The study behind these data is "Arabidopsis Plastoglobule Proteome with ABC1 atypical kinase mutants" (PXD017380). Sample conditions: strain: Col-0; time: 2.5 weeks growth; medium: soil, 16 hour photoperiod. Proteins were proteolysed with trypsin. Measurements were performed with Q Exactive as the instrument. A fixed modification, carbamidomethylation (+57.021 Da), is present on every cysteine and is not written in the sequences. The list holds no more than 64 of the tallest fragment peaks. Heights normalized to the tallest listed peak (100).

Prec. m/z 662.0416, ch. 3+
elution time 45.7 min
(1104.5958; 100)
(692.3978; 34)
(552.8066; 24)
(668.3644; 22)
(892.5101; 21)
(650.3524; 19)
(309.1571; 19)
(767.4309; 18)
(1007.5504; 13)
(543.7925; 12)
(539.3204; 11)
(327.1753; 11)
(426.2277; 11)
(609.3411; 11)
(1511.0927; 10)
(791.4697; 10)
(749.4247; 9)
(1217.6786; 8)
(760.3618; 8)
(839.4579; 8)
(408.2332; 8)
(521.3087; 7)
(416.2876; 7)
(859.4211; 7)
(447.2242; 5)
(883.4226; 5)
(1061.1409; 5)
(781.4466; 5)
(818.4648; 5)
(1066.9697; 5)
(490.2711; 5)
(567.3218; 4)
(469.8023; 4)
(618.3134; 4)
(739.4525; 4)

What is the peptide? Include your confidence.
IEVPQTVLPDTVFEAVVK (confidence 0.99)

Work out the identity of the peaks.
416.2876,y4
447.2242,int. VFEA
539.3204,a5
543.7925,y10-H2O++
552.8066,y10++
567.3218,b5
609.3411,y11++
650.3524,b6-H2O
668.3644,b6
692.3978,y6
749.4247,b7-H2O
767.4309,b7
791.4697,y7
892.5101,y8
1007.5504,y9
1104.5958,y10
1217.6786,y11

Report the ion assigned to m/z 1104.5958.
That peak, m/z 1104.5958, is y10: the last 10 residues (PDTVFEAVVK), charge 1+.

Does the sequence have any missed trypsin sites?
No missed cleavages.